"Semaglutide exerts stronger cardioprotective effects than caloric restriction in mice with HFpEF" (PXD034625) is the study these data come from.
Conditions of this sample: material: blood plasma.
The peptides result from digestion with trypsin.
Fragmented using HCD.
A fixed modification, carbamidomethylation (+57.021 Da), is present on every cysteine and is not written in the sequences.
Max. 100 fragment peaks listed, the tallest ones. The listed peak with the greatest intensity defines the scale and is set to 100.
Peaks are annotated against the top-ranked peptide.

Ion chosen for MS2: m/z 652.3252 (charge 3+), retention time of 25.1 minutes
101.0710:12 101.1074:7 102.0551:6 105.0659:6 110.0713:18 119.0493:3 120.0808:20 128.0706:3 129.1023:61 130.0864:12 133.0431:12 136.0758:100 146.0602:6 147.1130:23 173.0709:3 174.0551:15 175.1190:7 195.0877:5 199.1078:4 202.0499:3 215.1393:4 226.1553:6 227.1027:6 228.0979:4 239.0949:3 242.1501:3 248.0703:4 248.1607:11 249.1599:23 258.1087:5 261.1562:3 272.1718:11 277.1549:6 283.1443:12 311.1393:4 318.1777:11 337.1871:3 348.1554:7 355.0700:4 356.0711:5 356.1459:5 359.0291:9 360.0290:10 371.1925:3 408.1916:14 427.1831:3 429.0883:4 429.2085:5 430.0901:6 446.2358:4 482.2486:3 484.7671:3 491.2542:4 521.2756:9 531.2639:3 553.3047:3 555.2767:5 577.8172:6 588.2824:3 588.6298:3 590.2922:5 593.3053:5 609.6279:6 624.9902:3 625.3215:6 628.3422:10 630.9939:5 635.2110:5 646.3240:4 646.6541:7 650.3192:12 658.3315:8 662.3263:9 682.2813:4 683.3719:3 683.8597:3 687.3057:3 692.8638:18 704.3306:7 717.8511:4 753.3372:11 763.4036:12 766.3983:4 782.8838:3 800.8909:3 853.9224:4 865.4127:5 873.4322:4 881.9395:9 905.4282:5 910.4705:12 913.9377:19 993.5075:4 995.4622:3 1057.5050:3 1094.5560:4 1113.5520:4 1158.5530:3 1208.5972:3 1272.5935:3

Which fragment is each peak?
147.1130 y1+
248.1607 y2+
408.1916 y3+
521.2756 y4+
650.3192 y5+
763.4036 y6+
910.4705 y7+
1057.5050 y8+
1158.5530 y9+
1272.5935 y10+
800.8909 y13++
865.4127 y14++
913.9377 y15++
609.6279 y15+++
226.1553 b2+
555.2767 b5+
683.3719 b6+
717.8511 b12++
129.1023 y1-H2O+
130.0864 y1-NH3+
993.5075 y8-CH4SO+
1094.5560 y9-CH4SO+
1208.5972 y10-CH4SO+
881.9395 y15-CH4SO++
905.4282 y15-NH3++
105.0659 b2-NH3++
337.1871 b3-H2O+
101.1074 a1+
630.9939 parent-CH4SO+++
646.3240 parent-H2O+++
646.6541 parent-NH3+++
356.1459 int. PEE
427.1831 int. PEEA
102.0551 immonium E
120.0808 immonium F
133.0431 immonium C(cam)

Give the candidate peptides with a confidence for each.
- KPEEAKNTM(ox)FLEICTK (confident)